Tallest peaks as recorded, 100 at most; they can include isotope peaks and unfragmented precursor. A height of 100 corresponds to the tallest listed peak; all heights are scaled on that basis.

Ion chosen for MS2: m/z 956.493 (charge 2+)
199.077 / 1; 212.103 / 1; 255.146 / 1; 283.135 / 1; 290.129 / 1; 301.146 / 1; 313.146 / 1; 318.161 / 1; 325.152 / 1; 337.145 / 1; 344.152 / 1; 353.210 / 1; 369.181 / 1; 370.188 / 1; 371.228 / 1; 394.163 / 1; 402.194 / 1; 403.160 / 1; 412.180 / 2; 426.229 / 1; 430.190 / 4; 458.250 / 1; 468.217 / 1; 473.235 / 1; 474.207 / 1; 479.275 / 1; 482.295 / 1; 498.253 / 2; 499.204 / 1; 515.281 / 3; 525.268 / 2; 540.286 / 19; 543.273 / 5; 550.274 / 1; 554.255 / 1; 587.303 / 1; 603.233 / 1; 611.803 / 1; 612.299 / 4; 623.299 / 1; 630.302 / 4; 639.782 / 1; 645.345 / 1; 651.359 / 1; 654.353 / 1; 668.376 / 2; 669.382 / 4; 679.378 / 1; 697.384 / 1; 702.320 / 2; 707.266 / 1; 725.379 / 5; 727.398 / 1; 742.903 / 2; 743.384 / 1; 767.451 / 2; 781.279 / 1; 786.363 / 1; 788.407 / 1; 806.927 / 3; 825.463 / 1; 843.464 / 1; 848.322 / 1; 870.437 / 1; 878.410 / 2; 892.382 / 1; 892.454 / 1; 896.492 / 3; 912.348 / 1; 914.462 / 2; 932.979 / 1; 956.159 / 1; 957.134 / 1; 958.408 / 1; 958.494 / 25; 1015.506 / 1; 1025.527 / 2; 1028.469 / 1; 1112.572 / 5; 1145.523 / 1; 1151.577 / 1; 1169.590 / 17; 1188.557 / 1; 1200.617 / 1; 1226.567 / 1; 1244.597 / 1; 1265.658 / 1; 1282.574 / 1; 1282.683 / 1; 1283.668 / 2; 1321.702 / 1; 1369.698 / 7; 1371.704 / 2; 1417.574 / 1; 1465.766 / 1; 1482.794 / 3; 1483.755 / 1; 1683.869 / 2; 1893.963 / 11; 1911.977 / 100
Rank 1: LSNEVSRLESELGHWR, probability 85%
Molecular formula: C82H130N26O27 | Bonds covered: 4 of 15 | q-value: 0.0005 | Measured neutral mass: 1910.971 Da | Residues the ladder does not order: L1-V5, R7-E11, L12-G13, H14-R16
Fragment matches:
ion	m/z
y3	498.253
y11	1369.698
b5	543.273
b6	630.302
b11	1244.597
b5-H2O	525.268
b6-H2O	612.299
a5	515.281

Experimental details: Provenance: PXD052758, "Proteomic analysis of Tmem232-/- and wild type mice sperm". Derived from Mus musculus. Experimental condition: material: sperm from caudal epididymis; time: 8 weeks old; multiplexed genotypes: Tmem232 knockout and wild type. Protease: trypsin. What were the spectra measured on? timsTOF Pro. These are deconvoluted peaks, so an ion of higher charge, the precursor included, can appear at its 1+ m/z.